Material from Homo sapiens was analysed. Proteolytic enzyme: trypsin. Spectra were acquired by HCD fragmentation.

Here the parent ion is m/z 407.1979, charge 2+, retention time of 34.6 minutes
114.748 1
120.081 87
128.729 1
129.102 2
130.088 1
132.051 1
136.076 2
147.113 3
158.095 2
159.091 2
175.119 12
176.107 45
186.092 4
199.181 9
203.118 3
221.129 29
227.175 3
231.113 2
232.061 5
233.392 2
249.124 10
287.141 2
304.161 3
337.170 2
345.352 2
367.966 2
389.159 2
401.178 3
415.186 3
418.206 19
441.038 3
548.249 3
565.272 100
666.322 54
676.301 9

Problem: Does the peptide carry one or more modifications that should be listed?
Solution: None.

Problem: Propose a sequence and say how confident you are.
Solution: FTFNER - 99%

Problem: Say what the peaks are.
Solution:
| m/z | ion |
|---|---|
| 175.119 | y1 |
| 304.161 | y2 |
| 418.206 | y3 |
| 565.272 | y4 |
| 666.322 | y5 |
| 249.124 | b2 |
| 158.095 | y1-NH3 |
| 401.178 | y3-NH3 |
| 548.249 | y4-NH3 |
| 231.113 | b2-H2O |
| 221.129 | a2 |
| 120.081 | Imm-F |

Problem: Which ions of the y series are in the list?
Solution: y1, y2, y3, y4 and y5.

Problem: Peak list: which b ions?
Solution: b2.